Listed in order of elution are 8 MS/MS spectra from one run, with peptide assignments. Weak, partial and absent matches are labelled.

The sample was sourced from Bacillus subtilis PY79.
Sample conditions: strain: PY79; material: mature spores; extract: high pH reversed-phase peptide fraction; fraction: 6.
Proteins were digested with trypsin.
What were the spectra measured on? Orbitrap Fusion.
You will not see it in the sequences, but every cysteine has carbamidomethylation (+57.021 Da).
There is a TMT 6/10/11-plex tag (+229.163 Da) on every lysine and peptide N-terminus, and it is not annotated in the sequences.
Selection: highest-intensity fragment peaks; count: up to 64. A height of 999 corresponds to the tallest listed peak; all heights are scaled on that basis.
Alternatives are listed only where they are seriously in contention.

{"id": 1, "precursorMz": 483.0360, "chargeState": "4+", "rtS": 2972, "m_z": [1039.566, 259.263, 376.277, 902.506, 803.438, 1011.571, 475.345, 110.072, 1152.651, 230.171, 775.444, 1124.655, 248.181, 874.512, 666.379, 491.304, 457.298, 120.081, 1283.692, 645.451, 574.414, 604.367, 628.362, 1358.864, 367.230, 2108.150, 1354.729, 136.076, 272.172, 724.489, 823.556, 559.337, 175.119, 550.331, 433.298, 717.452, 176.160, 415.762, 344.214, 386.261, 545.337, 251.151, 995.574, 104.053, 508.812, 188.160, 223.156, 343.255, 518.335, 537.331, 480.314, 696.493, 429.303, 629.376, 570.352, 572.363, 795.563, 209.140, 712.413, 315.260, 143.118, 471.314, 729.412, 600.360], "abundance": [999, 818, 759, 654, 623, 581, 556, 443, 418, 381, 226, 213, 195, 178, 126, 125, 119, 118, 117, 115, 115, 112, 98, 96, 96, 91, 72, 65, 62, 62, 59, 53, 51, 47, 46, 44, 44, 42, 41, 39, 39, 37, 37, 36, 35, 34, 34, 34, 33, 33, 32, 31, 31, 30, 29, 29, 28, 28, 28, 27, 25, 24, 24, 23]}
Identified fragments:
  376.277 y1 +K
  475.345 y2 +V
  574.414 y3 +V
  645.451 y4 +A
  367.230 b1 +H
  480.314 b2 +I
  537.331 b3 +G
  666.379 b4 +E
  803.438 b5 +H
  902.506 b6 +V
  1039.566 b7 +H
  1152.651 b8 +L
  1283.692 b9 +M
  1354.729 b10 +A
  775.444 a5
  874.512 a6
  1011.571 a7
  1124.655 a8
  223.156 HL-CO internal
  251.151 HL internal
  104.053 imm(M)
  110.072 imm(H)
  230.171 tag ion
First choice: HIGEHVHLMAVVK with an M+1 precursor [99%]

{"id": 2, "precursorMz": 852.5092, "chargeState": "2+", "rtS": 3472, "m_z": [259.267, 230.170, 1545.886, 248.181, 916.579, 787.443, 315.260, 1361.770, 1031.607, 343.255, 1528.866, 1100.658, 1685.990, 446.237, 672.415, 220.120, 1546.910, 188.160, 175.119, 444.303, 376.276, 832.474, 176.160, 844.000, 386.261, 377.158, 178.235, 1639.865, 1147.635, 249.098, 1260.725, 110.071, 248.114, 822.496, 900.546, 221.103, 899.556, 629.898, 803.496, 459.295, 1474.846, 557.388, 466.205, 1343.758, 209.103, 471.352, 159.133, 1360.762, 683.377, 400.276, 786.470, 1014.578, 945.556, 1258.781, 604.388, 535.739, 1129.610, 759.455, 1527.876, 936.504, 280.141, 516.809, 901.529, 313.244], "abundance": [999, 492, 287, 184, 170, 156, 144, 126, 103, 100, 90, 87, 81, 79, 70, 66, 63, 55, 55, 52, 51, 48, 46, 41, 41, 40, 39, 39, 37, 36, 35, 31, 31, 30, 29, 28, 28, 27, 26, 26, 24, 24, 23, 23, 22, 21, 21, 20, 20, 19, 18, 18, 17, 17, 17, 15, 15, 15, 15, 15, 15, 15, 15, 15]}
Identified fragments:
  175.119 y1 +R
  446.237 y4 +PSS
  803.496 y5 +K
  916.579 y6 +I
  1031.607 y7 +D
  1360.762 y10 +TLD
  343.255 b1 +I
  444.303 b2 +T
  557.388 b3 +L
  672.415 b4 +D
  787.443 b5 +D
  786.470 y5-NH3
  899.556 y6-NH3
  1014.578 y7-NH3
  1129.610 y8-NH3
  315.260 a1
  230.170 tag ion
  1361.770 y10 iso1
First choice: ITLDDIKPSSR with an M+1 precursor [99%]

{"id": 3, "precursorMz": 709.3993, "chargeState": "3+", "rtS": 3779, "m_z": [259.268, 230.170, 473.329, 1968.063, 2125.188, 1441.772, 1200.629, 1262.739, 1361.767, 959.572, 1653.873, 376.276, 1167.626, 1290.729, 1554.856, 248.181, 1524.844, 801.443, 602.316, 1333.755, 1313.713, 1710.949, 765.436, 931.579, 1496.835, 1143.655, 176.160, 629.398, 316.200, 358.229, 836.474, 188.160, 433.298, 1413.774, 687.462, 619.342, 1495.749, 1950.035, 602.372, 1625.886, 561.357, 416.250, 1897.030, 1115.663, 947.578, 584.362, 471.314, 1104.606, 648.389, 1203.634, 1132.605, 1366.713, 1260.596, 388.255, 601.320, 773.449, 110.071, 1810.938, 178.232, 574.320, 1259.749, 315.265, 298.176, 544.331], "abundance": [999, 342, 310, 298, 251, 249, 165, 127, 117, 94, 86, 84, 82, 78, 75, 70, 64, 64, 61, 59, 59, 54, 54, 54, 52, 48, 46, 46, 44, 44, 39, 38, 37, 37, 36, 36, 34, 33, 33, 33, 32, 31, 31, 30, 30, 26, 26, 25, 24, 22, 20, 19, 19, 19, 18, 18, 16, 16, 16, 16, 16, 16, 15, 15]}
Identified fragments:
  376.276 y1 +K
  473.329 y2 +P
  602.372 y3 +E
  765.436 y4 +Y
  836.474 y5 +A
  1167.626 y8 +PSF
  1710.949 y11 +GEK
  416.250 b1 +W
  602.316 b3 +GE
  959.572 b4 +K
  1143.655 b6 +PS
  1290.729 b7 +F
  1361.767 b8 +A
  1653.873 b10 +YE
  584.362 y3-H2O
  388.255 a1
  574.320 a3
  931.579 a4
  1115.663 a6
  1262.739 a7
  1625.886 a10
  544.331 GEK internal
  230.170 tag ion
First choice: WGEKPSFAYEPK [99%]

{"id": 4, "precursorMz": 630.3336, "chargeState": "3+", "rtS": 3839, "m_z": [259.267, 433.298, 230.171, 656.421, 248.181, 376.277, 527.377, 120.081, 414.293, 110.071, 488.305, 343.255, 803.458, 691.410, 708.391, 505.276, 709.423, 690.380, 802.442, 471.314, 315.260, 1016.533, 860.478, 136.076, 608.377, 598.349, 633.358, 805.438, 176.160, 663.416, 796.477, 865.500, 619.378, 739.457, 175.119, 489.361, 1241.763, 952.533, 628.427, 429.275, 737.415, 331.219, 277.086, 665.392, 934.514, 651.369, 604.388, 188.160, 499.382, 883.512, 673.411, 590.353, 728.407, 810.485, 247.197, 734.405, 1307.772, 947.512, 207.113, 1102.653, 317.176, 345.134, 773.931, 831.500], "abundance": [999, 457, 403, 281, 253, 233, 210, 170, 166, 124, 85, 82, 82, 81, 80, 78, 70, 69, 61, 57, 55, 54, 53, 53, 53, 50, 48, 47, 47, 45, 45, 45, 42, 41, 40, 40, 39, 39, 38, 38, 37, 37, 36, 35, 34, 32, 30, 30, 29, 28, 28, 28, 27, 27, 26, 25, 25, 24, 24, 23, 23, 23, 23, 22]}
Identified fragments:
  376.277 y1 +K
  433.298 y2 +G
  651.369 y3 +W[+31.9898]
  708.391 y4 +G
  343.255 b1 +L
  414.293 b2 +A
  527.377 b3 +I
  656.421 b4 +E
  803.458 b5 +M[+15.9949]
  860.478 b6 +G
  947.512 b7 +S
  633.358 y3-H2O
  690.380 y4-H2O
  739.457 b5-CH4SO
  796.477 b6-CH4SO
  883.512 b7-CH4SO
  1016.533 b8-H2O
  315.260 a1
  499.382 a3
  628.427 a4
  120.081 imm(F)
  230.171 tag ion
First choice: LAIEM[+15.9949]GSSFGW[+31.9898]GK [90%]

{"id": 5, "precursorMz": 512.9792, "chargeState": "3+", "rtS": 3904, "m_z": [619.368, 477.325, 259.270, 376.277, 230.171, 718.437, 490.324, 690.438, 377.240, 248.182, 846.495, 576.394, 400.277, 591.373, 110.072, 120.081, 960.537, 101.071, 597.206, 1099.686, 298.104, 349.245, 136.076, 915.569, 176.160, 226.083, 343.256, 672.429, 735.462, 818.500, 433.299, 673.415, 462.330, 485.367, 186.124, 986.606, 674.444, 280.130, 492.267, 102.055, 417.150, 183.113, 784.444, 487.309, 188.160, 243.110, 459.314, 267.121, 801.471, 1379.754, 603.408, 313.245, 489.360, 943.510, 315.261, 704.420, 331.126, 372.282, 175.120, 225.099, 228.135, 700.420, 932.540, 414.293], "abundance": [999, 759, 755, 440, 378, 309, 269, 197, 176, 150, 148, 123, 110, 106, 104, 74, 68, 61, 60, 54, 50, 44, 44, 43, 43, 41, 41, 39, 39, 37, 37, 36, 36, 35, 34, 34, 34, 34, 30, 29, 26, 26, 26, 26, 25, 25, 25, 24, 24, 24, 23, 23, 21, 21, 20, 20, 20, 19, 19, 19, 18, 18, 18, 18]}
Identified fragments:
  376.277 y1 +K
  477.325 y2 +T
  576.394 y3 +V
  690.438 y4 +N
  818.500 y5 +Q
  377.240 b1 +F
  490.324 b2 +L
  619.368 b3 +E
  718.437 b4 +V
  846.495 b5 +Q
  960.537 b6 +N
  459.314 y2-H2O
  672.429 y4-H2O
  673.415 y4-NH3
  801.471 y5-NH3
  700.420 b4-H2O
  943.510 b6-NH3
  349.245 a1
  462.330 a2
  591.373 a3
  932.540 a6
  228.135 VQ internal
  243.110 QN internal
  101.071 imm(Q)
  102.055 imm(E)
  120.081 imm(F)
  230.171 tag ion
First choice: FLEVQNVTK with an M+1 precursor [99%]

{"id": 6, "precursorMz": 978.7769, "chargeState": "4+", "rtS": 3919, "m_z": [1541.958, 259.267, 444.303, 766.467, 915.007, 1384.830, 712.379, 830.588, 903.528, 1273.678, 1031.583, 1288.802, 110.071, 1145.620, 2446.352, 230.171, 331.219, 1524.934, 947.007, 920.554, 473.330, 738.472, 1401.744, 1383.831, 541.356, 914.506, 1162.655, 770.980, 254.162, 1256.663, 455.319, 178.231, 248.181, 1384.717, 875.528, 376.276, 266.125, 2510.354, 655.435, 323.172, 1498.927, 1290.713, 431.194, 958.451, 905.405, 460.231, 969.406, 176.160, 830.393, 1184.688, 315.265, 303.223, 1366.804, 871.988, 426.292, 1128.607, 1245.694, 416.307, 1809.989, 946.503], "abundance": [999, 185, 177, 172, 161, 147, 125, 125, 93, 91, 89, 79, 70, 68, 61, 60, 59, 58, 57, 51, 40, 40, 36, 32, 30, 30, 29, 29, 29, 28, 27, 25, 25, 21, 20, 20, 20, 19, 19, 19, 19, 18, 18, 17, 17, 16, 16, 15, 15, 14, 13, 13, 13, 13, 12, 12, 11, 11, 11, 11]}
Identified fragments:
  376.276 y1 +K
  473.330 y2 +P
  830.588 y3 +K
  1288.802 y7
  1541.958 y9 +PR
  2510.354 y17
  331.219 b1 +T
  444.303 b2 +L
  541.356 b3 +P
  766.467 b5 +PQ
  903.528 b6 +H
  1031.583 b7 +Q
  1145.620 b8 +N
  1273.678 b9 +Q
  1401.744 b10 +Q
  455.319 y2-H2O
  1524.934 y9-NH3
  2446.352 y17-CH4SO
  426.292 b2-H2O
  1128.607 b8-NH3
  1256.663 b9-NH3
  1384.717 b10-NH3
  303.223 a1
  416.307 a2
  738.472 a5
  875.528 a6
  1245.694 a9
  254.162 PR internal
  266.125 QH internal
  323.172 PPQ internal
  431.194 PGFE internal
  460.231 PPQH internal
  712.379 PRPVFD internal
  110.071 imm(H)
  230.171 tag ion
First choice: TLPPQHQNQQPGFEYLM[+15.9949]DPRPVFDKPK with an M+1 precursor [65%]; alternatively TLPPQHQNQQP[+15.9949]GFEYLMDPRPVFDKPK with an M+1 precursor [35%]
These differ only in where the modification sits.

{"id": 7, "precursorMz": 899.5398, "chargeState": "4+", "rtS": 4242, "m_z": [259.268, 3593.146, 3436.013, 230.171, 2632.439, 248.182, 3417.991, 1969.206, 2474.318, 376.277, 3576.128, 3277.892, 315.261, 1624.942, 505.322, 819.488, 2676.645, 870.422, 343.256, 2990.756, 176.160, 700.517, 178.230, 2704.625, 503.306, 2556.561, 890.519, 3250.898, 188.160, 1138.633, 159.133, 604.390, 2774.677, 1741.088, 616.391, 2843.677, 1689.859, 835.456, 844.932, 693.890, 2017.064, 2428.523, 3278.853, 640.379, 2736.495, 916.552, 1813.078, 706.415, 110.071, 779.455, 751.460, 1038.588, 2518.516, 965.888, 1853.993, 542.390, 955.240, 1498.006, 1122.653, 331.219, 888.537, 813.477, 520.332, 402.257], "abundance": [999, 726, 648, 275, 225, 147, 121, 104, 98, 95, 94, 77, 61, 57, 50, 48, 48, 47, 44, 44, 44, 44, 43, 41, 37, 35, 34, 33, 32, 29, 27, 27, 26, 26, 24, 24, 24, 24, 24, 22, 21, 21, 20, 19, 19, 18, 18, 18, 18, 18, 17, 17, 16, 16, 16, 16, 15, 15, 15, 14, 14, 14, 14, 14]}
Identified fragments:
  376.277 y1 +K
  505.322 y2 +E
  604.390 y3 +V
  819.488 y5 +SQ
  890.519 y6 +A
  1138.633 y8 +TF
  1624.942 y10 +KE
  3250.898 y20
  813.477 y20++++
  343.256 b1 +I
  700.517 b2 +K
  1498.006 b7
  1741.088 b9 +EN
  1969.206 b11 +LD
  2556.561 b14 +KET
  2774.677 b16 +FA
  2843.677 b17-H2O
  315.261 a1
  3593.146 p
  230.171 tag ion
First choice: IKPETLKENLDKETFASQVEK with an M+2 precursor [90%]

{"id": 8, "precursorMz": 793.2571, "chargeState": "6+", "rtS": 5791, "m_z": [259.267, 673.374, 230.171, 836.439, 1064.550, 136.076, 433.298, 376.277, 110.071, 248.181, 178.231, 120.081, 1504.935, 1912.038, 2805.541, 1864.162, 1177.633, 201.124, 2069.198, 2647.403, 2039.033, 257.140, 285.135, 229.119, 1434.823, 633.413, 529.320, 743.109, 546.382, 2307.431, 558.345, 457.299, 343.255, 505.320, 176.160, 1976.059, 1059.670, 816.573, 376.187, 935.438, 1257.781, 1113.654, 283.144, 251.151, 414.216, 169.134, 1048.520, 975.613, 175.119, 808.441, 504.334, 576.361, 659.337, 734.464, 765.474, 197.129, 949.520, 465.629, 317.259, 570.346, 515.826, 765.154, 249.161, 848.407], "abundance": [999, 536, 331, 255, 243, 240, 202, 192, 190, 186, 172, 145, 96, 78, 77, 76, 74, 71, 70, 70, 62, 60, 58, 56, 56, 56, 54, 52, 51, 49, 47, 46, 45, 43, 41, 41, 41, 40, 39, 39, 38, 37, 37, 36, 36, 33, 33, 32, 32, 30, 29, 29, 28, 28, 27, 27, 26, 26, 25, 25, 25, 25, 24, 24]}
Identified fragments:
  376.277 y1 +K
  343.255 b1 +L
  457.299 b2 +N
  558.345 b3 +T
  673.374 b4 +D
  836.439 b5 +Y
  949.520 b6 +I
  1064.550 b7 +D
  1177.633 b8 +L
  816.573 y3-CH4SO
  2805.541 y19-CH4SO
  808.441 a5
  376.187 DLF internal
  414.216 YIH internal
  570.346 PKD internal
  110.071 imm(H)
  120.081 imm(F)
  136.076 imm(Y)
  230.171 tag ion
First choice: LNTDYIDLFYIHFPDEHTPKDEAVNALNEM[+15.9949]KK with an M+1 precursor [70%]; alternatively LNTDYIDLFYIHFPDEHTPKDEAVNALN[+0.9840]EM[+15.9949]KK [5%]
A deamidated peptide is hard to tell from a heavier isotope of the unmodified one.